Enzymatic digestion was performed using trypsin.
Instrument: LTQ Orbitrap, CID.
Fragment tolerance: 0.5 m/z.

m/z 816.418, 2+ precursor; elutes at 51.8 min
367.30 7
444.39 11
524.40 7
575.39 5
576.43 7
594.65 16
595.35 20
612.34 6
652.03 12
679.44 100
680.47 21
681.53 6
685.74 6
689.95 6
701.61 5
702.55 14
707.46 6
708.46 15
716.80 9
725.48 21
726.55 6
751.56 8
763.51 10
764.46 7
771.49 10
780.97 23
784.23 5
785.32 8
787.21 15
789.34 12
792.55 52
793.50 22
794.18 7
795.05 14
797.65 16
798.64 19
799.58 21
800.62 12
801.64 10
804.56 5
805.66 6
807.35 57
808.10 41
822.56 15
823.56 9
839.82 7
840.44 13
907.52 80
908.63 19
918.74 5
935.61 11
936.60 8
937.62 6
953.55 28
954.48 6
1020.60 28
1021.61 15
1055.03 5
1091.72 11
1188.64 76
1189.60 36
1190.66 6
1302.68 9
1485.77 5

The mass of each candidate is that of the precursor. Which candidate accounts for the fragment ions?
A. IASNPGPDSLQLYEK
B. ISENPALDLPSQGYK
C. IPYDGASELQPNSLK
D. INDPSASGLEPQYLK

B.

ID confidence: 0.99
Identified fragments: 367.30 (y3), 444.39 (b4), 524.40 (b5-NH3), 595.35 (b6-NH3), 612.34 (b6), 652.03 (y12^2+), 679.44 (y6), 680.47 (y6 M+1), 707.46 (b7-H2O), 708.46 (b7-NH3), 725.48 (b7), 726.55 (b7 M+1), 792.55 (y7), 793.50 (y7 M+1), 807.35 (precursor-H2O^2+), 840.44 (b8), 907.52 (y8), 908.63 (y8 M+1), 935.61 (b9-H2O), 953.55 (b9), 954.48 (b9 M+1), 1020.60 (y9), 1021.61 (y9 M+1), 1091.72 (y10), 1188.64 (y11), 1189.60 (y11 M+1), 1302.68 (y12), 1485.77 (b14)